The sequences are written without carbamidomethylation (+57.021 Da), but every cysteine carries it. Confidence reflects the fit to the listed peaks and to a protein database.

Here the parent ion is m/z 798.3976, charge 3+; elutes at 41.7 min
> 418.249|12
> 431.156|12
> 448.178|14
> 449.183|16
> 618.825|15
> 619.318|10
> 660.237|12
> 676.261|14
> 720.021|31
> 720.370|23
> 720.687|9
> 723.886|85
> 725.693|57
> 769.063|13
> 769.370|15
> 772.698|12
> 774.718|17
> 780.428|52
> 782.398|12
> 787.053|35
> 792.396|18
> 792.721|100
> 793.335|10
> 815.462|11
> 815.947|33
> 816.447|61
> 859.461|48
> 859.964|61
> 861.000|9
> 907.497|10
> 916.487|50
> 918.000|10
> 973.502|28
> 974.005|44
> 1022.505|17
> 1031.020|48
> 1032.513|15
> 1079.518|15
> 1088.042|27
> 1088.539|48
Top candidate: AFNDNNSALPISFDQILN[+0.9840]SRR
How sure: good
Lower-ranked matches: AFNDNNSALPISFDQ[+0.9840]ILNSRR (speculative)
Formula: C103H161N31O35; Source protein: Gliding motility protein GldO (BB050_00766, A0A1G5KDD9); Location: 260-280
Marked peaks under the best match: y3 (418.249) | b4-NH3 (431.156) | b4 (448.178) | y10^2 (618.825) | b6 (676.261) | y12^2 (723.886) | y19^3 (725.693) | y20^3 (774.718) | y13^2 (780.428) | parent-H2O^3 (792.396) | parent-NH3^3 (792.721) | y14^2 (815.947) | y14^2 13C (816.447) | y15^2 (859.461) | y15^2 13C (859.964) | y16^2 (916.487) | y17^2 (973.502) | y17^2 13C (974.005) | y18-NH3^2 (1022.505) | y18^2 (1031.020) | y19-NH3^2 (1079.518) | y19^2 (1088.042) | y19^2 13C (1088.539)

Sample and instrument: The sample originates from Flavobacterium sp. F52. Sample details: strain: DSM2064 (UW101); material: whole cells; medium: minimal A medium with glucose. The peptides result from digestion with trypsin. The spectra were recorded on Orbitrap Fusion.